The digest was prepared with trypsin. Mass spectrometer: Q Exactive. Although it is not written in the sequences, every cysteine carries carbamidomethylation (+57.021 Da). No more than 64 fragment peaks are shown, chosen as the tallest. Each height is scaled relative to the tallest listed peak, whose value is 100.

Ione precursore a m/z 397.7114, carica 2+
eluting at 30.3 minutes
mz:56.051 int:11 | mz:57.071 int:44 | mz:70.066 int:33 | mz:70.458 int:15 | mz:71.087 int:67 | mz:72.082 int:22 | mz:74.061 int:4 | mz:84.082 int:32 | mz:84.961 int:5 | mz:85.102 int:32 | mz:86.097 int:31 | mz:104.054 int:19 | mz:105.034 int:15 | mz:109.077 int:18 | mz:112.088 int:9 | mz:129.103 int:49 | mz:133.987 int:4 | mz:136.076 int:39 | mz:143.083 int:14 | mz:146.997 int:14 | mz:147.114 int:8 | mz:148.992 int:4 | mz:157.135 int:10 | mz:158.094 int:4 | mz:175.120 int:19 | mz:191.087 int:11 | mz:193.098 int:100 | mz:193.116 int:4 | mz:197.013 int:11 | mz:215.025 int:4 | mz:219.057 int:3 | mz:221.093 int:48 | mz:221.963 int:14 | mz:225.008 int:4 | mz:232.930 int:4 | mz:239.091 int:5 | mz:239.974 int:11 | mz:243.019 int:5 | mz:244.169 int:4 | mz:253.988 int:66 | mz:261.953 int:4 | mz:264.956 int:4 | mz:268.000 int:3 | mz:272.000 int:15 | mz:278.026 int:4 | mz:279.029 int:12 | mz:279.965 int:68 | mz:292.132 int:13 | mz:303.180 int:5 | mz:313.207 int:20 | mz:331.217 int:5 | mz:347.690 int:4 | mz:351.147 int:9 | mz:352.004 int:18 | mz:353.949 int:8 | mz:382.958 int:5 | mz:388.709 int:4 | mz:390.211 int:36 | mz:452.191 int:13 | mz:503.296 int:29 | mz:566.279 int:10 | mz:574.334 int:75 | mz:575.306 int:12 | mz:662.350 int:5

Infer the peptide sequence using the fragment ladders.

A neutral mass of 793.408 Da follows from the precursor at m/z 397.7114 with charge 2+.

We read the y series from the C-terminus, starting from water plus a proton (19.018):
y1 175.120: +156.102 = R
y2 303.180: +128.060 = Q
y3 390.211: +87.031 = S
y4 503.296: +113.085 = L/I
y5 574.334: +71.038 = A
Difference between MH+ and the last y ion: 220.08 = possibly G + Y

Starting from a proton (1.007), the b series reads from the N-terminus:
b2 221.093: +220.086 = possibly G + Y
b3 292.132: +71.039 = A

That gives <gap 220.086>ALSQR; these steps do not settle the rest. Any L could be I.

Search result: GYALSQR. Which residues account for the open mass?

GY weighs 220.085, for the gap of 220.086.
Whole peptide: calculated 793.408 Da, measured 793.408.

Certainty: 95%
Peak annotations: immonium L/I 86.097, immonium R-NH3 112.088, immonium Y 136.076, y1-NH3 158.094, y1 175.120, a2 193.098, b2 221.093, b3 292.132, y2 303.180, p-H2O++ 388.709, y3 390.211, y4 503.296, y5 574.334